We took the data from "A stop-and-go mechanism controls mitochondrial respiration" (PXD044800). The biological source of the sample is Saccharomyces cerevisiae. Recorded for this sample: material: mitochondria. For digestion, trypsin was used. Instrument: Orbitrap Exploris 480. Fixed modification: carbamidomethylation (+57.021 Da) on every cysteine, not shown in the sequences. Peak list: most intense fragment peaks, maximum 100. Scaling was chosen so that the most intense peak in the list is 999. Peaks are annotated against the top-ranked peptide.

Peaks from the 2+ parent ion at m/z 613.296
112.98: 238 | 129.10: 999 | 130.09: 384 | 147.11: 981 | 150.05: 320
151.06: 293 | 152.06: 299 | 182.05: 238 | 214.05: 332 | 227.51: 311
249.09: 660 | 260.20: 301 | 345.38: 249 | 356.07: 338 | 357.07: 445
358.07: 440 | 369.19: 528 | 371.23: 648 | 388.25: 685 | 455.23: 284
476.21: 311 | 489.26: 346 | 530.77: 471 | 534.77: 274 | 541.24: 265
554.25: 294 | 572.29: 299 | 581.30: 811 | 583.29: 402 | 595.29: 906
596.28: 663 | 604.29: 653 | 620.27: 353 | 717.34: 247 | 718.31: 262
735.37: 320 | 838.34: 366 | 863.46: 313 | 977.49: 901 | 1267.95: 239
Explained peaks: {"129.10": "y1-H2O", "147.11": "y1", "977.49": "y7", "581.30": "precursor-CH4SO^2+", "388.25": "y3", "249.09": "b2", "604.29": "precursor-H2O^2+", "371.23": "y3-NH3", "130.09": "y1-NH3", "838.34": "b6", "620.27": "b5", "489.26": "y7^2+", "735.37": "y5", "863.46": "y6", "476.21": "internal KEW(diox)", "260.20": "y2", "554.25": "y8-NH3^2+"}
Peptide: TM(ox)NKEW(diox)QLK [0.90]
Molecular formula: C52H84N14O18S
Theoretical neutral mass: 1224.5809 Da
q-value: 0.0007
Order taken from the database: T1-M2